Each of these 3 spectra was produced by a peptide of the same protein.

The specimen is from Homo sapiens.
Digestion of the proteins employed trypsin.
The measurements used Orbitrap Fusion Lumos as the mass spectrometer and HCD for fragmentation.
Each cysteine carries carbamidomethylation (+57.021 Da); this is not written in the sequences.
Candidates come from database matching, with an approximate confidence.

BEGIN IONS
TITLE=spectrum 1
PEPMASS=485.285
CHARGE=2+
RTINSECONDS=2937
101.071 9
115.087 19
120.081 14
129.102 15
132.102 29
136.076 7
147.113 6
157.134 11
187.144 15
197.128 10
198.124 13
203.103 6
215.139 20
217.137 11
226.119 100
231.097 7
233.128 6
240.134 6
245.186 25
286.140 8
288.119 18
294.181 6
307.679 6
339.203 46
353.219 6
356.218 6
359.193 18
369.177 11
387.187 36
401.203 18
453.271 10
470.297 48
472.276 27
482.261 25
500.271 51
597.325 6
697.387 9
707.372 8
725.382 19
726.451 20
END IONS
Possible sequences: {"ITEGVPQLL": 0.99}
Explained peaks:
| m/z | ion |
|---|---|
| 500.271 | b(5) |
| 470.297 | y(4) |
| 339.203 | internal PQL |
| 387.187 | internal TEGV |
| 132.102 | y(1) |
| 472.276 | a(5) |
| 482.261 | b(5)-H2O |
| 245.186 | y(2) |
| 215.139 | b(2) |
| 725.382 | b(7) |
| 401.203 | b(4) |
| 288.119 | internal TEG |
| 187.144 | a(2) |
| 453.271 | y(4)-NH3 |
| 197.128 | b(2)-H2O |
| 697.387 | a(7) |
| 101.071 | immonium Q |
| 707.372 | b(7)-H2O |
| 286.140 | internal EGV |
| 597.325 | b(6) |
| 356.218 | y(3)-NH3 |

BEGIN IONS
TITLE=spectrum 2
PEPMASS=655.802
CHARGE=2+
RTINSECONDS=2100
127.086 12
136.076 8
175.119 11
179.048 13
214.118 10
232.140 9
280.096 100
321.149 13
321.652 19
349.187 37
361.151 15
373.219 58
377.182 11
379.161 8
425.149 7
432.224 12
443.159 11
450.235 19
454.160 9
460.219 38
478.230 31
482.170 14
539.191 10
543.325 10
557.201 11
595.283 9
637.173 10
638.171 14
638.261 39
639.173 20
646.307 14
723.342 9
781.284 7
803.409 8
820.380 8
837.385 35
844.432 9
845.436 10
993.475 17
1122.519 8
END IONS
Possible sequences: {"TSEGVNQDTFGR": 0.99}
Explained peaks:
| m/z | ion |
|---|---|
| 460.219 | y(8)-NH3²⁺ |
| 837.385 | y(7) |
| 993.475 | y(9) |
| 175.119 | y(1) |
| 232.140 | y(2) |
| 595.283 | y(5) |
| 723.342 | y(6) |
| 1122.519 | y(10) |

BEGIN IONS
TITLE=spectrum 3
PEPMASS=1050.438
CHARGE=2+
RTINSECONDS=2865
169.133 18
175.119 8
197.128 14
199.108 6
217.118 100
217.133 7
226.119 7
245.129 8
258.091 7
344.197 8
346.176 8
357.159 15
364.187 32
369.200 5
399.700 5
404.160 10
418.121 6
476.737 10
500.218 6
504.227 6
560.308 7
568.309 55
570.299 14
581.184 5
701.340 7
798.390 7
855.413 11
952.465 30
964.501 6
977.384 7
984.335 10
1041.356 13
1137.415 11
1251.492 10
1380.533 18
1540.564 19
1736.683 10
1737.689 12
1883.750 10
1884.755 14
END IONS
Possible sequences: {"DKCPCCYGPLECPVFPT": 0.99}
Explained peaks:
| m/z | ion |
|---|---|
| 217.118 | y(2) |
| 364.187 | y(3) |
| 1540.564 | b(12) |
| 169.133 | internal PV-CO |
| 1380.533 | b(11) |
| 357.159 | internal CPV |
| 1884.755 | b(15) M+1 |
| 197.128 | internal PV |
| 1041.356 | b(8) |
| 1737.689 | b(14) M+1 |
| 1883.750 | b(15) |
| 1251.492 | b(10) |
| 1736.683 | b(14) |
| 984.335 | b(7) |
| 404.160 | b(3) |
| 344.197 | internal PVF |
| 245.129 | internal FP |
| 346.176 | y(3)-H2O |
| 226.119 | b(2)-H2O |
| 560.308 | y(5) |
| 217.133 | internal FP-CO |
| 258.091 | internal CP |
| 199.108 | y(2)-H2O |
| 504.227 | internal CPVF |
| 418.121 | internal CPC |
| 500.218 | internal PLEC |
| 581.184 | internal PCCY |

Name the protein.
Collagen alpha-3(VI) chain (COL6A3, P12111).